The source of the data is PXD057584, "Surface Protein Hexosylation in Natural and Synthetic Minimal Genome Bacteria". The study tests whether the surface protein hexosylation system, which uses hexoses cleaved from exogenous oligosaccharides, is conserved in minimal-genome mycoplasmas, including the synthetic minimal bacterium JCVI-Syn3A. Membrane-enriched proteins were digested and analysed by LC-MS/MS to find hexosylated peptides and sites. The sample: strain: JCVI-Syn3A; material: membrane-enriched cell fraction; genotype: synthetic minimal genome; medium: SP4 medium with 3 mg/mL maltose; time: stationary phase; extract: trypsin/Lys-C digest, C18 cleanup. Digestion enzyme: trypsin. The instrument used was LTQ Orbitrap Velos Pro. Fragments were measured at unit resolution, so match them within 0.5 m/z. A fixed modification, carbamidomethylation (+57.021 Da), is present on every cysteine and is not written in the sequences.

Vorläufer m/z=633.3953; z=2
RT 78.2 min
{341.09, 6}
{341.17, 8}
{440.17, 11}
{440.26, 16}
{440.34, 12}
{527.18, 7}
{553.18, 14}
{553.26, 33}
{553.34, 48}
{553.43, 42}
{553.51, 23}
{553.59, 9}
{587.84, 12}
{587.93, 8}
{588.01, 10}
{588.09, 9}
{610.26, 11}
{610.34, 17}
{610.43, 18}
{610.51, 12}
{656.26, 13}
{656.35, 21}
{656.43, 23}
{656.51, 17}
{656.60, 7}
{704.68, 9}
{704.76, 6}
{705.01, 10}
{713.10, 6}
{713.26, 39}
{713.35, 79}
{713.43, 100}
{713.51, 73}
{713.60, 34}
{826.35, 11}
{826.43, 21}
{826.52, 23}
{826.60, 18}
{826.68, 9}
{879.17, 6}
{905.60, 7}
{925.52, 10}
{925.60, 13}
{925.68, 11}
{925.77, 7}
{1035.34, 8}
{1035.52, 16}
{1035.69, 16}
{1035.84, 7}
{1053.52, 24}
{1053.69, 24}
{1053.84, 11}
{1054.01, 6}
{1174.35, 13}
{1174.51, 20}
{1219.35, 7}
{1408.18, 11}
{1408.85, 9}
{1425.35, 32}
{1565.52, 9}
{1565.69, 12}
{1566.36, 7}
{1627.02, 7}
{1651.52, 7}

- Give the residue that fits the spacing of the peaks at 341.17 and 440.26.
  The gap equals 99.09 and corresponds to valine (V), which has a residue mass of 99.07.

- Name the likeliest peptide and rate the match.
  VIQVLGPVVDVK 99%

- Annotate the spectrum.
  341.17 b3 | 440.26 b4 | 527.18 y10++ | 553.34 b5 | 610.43 b6 | 656.43 y6 | 713.43 y7 | 826.52 y8 | 905.60 b9 | 925.60 y9 | 1035.69 y10-H2O | 1053.69 y10

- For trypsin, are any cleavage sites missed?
  None present.

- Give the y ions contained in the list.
  y6, y7, y8, y9 and y10.